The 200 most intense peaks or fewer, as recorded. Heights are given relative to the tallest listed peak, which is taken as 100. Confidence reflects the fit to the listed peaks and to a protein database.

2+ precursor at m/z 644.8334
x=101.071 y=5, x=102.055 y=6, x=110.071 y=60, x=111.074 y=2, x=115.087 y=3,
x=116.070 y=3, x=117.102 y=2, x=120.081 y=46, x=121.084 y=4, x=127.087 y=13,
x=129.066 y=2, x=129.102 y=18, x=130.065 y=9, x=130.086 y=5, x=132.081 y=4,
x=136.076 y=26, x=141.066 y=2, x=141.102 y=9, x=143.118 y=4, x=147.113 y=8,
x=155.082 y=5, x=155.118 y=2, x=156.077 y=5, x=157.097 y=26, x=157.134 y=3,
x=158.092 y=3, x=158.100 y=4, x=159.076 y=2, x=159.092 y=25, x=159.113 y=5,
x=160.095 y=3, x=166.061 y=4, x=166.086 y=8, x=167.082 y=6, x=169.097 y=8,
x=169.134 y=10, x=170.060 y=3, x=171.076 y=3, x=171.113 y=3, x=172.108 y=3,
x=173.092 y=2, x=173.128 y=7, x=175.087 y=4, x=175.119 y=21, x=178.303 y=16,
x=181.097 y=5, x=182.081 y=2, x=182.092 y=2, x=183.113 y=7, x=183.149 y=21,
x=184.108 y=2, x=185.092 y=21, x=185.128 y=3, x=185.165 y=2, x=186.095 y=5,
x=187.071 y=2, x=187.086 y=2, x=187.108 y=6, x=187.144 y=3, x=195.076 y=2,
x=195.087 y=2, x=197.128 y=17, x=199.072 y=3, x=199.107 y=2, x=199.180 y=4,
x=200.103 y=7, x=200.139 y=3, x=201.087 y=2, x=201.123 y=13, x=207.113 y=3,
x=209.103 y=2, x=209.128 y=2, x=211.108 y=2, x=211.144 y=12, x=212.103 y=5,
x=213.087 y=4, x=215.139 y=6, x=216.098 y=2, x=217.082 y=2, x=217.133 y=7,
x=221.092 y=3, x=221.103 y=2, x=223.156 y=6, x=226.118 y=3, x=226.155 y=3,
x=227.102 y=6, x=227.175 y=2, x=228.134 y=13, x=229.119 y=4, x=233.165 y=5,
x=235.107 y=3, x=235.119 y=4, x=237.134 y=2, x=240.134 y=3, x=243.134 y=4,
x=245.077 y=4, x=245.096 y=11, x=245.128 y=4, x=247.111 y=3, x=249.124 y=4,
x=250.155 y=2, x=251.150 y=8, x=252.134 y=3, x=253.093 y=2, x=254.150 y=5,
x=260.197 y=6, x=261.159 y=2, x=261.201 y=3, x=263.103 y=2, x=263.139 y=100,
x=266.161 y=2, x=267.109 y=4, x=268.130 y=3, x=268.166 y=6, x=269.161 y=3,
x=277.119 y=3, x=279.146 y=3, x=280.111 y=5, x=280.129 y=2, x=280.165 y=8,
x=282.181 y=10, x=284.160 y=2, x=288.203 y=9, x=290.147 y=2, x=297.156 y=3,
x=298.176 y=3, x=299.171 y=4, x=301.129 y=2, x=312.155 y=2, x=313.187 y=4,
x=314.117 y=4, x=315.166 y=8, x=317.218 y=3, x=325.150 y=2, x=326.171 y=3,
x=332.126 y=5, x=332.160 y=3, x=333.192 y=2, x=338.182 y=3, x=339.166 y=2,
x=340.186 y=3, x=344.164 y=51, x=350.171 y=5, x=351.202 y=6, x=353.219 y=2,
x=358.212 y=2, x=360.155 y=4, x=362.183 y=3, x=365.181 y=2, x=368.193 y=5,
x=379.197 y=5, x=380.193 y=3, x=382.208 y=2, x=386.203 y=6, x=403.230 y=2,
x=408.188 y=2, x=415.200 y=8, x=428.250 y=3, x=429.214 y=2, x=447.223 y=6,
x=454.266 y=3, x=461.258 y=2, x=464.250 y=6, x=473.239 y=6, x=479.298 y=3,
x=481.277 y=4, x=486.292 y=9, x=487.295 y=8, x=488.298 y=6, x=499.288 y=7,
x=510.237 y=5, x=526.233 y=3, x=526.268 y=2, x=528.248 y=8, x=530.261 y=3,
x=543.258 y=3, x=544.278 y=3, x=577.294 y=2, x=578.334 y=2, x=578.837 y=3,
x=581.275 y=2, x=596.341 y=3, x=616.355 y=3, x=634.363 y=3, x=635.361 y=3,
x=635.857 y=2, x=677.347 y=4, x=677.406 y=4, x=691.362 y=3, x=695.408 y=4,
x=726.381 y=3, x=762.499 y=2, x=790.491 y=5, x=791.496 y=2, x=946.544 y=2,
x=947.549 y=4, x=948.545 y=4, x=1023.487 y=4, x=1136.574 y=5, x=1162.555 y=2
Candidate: LSVQAPVM[Oxidation]PSPF
Assignment confidence: confident
Molecular formula: C59H93N13O17S
Calculated monoisotopic mass: 1287.6533 Da
Precursor mass error: -0.8 ppm
Source protein: VWFD domain-containing protein (O3P69_005901, A0AAW0U7J7)
Specificity: one end was not made by the enzyme
Matched peaks:
- Imm-Q, 101.071
- Imm-F, 120.081
- Imm-F iso1, 121.084
- y1, 166.086
- a2, 173.128
- b2-H2O, 183.113
- b2, 201.123
- y2-H2O, 245.128
- y2, 263.139
- int APV, 268.166
- b3-H2O, 282.181
- int QAP, 297.156
- int VQA, 299.171
- int M[Oxidation]PS-H2O, 314.117
- int SVQ, 315.166
- int M[Oxidation]PS, 332.126
- y3-H2O, 332.160
- int PVM[Oxidation], 344.164
- y3, 350.171
- int SVQA, 386.203
- int APVM[Oxidation], 415.200
- b4, 428.250
- y4-H2O, 429.214
- y4, 447.223
- b5-H2O, 481.277
- b5, 499.288
- int PVM[Oxidation]PS, 528.248
- y5-CH4SO, 530.261
- b6-H2O, 578.334
- b6, 596.341
- b7, 695.408
- y7-CH4SO, 726.381

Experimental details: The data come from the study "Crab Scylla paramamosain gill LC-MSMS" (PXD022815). Species of origin: Scylla paramamosain. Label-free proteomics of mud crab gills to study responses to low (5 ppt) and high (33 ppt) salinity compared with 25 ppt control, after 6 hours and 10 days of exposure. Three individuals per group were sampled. Proteins were cut into peptides with trypsin. Spectra from Orbitrap Fusion Lumos, fragmentation method HCD.